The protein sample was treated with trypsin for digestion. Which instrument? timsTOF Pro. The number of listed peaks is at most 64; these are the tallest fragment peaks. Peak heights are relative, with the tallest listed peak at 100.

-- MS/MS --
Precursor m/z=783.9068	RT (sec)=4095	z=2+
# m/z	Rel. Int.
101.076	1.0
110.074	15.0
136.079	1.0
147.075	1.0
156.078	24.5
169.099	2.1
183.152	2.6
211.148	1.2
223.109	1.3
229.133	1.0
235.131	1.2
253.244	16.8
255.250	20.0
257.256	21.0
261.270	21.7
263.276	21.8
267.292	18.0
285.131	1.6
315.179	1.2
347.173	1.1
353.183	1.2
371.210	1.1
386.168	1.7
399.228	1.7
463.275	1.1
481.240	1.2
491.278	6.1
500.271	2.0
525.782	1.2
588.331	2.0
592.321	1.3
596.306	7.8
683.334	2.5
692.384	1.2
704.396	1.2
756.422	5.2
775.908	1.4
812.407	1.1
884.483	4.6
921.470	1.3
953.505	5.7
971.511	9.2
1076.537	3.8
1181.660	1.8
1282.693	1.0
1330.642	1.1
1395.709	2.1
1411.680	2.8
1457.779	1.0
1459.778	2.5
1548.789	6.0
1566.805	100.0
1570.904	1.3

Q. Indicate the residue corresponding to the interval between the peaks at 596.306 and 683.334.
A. Observed 87.028, residue mass 87.032, matched to serine (S).

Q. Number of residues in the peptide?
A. A total of 12 residues.

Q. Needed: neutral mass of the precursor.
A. 1565.799 Da, from (m/z − 1.00728) × 2.

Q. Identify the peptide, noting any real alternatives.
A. [+304.2071]-GEPPAQSPLTEH [secure, 99%]

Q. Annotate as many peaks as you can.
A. y1 (156.078) | y3 (386.168) | y5 (596.306) | y6 (683.334) | y10 (1076.537) | b2 (491.278) | b3 (588.331) | b5 (756.422) | b6 (884.483) | b7 (971.511) | b9 (1181.660) | b10 (1282.693) | y4-H2O (481.240) | b7-H2O (953.505) | p (1566.805) | immonium H (110.074)

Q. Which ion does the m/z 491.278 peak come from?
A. m/z 491.278 is due to b2, that is, the first 2 residues (GE), charge 1+.